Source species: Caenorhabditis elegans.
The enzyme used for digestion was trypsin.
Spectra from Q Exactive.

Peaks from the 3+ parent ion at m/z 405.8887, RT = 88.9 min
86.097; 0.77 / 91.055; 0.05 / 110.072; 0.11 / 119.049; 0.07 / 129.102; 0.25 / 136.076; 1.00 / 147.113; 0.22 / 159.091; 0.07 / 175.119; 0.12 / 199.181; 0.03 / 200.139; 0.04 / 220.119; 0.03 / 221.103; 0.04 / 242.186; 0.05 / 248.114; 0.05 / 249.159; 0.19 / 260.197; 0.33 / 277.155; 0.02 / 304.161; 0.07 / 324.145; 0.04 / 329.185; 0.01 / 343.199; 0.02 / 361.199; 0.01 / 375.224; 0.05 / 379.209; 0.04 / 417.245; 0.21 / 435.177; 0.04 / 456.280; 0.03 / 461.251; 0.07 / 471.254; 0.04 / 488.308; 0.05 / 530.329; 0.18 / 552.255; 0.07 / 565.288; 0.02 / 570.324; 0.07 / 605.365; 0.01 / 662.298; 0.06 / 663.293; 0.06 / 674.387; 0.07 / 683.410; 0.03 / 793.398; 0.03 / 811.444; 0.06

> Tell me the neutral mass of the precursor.
1214.644 Da, the result of (m/z minus 1.00728) times 3.

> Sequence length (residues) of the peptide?
Length: 9 residues.

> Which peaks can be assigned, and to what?
imm Y: 136.076
imm L/I: 86.097
y2: 260.197
y1-H2O: 129.102
y1: 147.113
a2: 249.159
imm H: 110.072
internal-HWLD: 552.255
y5: 674.387
imm W: 159.091
y7-H2O++: 461.251
y6: 811.444
y2-H2O: 242.186
y4: 488.308
y3: 375.224
internal-LQH: 379.209
internal-HW: 324.145
b2: 277.155
internal-LQHW: 565.288
y5-NH3++: 329.185

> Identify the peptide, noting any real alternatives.
YLQHWLDLK (very strong, 99%)

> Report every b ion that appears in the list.
b2.

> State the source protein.
Phosphoenolpyruvate carboxykinase [GTP] (pck-2, O02286), residues 525 to 533.

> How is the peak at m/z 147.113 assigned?
m/z 147.113 is identified as y1, representing the last residue (K), charge 1+.

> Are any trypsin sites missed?
There are none.